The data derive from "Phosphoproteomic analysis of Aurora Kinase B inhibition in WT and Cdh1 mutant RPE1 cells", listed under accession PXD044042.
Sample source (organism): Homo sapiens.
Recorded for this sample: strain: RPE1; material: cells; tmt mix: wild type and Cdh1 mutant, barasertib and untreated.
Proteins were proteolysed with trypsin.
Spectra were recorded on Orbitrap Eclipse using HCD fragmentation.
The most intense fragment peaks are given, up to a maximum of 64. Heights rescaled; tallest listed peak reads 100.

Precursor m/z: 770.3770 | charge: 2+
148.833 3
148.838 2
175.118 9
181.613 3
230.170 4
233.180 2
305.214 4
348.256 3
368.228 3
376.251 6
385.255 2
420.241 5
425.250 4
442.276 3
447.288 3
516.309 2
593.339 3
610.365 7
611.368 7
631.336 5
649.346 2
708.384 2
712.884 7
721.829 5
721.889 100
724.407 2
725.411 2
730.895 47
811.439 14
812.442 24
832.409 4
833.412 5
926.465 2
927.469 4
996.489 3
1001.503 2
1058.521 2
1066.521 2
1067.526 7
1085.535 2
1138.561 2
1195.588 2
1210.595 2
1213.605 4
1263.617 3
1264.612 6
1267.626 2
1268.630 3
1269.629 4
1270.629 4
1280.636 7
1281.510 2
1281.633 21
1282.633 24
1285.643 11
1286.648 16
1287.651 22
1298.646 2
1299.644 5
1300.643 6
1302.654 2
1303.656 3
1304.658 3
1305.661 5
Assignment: (tmtpro)-AAS(ph)DSNPAGPLR
Match probability: 99%
Runners-up: nothing close
Monoisotopic mass: 1538.7415 Da
Precursor mass error: -1.3 ppm
Bond coverage: 9 of 11
From protein: Methyltransferase-like protein 22 (METTL22, Q9BUU2)
Residues whose order the peaks leave open: P7-A8, P10-L11
Annotated peaks: {"175.118": "y(1)", "385.255": "y(3)", "442.276": "y(4)", "610.365": "y(6)", "724.407": "y(7)", "811.439": "y(8)", "926.465": "y(9)", "376.251": "b(1)", "447.288": "b(2)", "368.228": "y(3)-NH3", "425.250": "y(4)-NH3", "593.339": "y(6)-NH3", "1066.521": "y(11)-H3PO4", "516.309": "b(3)-H3PO4", "631.336": "b(4)-H3PO4", "832.409": "b(6)-H3PO4", "348.256": "a(1)", "305.214": "tag ion"}